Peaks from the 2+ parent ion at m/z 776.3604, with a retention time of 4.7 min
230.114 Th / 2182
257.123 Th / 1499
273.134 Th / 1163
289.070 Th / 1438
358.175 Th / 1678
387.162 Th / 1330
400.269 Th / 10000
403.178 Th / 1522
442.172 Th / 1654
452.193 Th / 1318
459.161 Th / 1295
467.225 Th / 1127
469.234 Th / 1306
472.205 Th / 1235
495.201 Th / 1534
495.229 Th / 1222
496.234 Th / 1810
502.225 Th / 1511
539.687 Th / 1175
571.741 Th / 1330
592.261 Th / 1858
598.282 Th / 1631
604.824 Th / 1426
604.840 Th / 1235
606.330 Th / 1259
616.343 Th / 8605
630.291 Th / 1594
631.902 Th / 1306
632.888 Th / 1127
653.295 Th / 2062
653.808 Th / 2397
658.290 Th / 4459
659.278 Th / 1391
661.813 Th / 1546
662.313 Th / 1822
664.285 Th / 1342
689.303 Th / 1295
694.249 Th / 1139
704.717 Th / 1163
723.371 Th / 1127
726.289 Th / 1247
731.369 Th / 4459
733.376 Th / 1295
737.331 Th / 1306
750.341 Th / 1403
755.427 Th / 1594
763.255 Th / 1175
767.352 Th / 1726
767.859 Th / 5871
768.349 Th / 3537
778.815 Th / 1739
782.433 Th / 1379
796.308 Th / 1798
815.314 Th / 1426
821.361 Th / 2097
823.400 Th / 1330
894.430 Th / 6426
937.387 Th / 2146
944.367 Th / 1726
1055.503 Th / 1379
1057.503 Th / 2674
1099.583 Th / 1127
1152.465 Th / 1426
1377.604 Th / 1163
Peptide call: TQQHYYDTDPKR, probability 0.99
Formula: C67H98N20O23; Calculated monoisotopic mass: 1550.7114 Da; Mass error: -3.3 ppm; Cleavages seen: 8 of 11; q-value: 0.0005; Neutral mass: 1550.706 Da
Interpreted peaks:
b(2): 230.11
int(QQ): 257.12
b(3): 358.18
y(3): 400.27
b(4): 495.23
y(5): 616.34
y(10)-NH3++: 653.30
b(5): 658.29
y(10)++: 661.81
y(10)++ iso1: 662.31
b(11)++: 689.30
y(6): 731.37
precursor-H2O++: 767.35
precursor-NH3++: 767.86
b(6): 821.36
y(7): 894.43
y(8): 1057.50
b(9): 1152.47
b(11): 1377.60

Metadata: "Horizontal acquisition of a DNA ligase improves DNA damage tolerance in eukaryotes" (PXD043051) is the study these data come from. Species of origin: Adineta vaga. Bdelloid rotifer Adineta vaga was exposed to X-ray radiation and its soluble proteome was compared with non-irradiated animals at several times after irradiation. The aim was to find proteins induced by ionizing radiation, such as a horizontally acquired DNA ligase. Experimental condition: material: whole animal soluble protein extract. The proteins had been digested by trypsin. MS used: timsTOF Pro.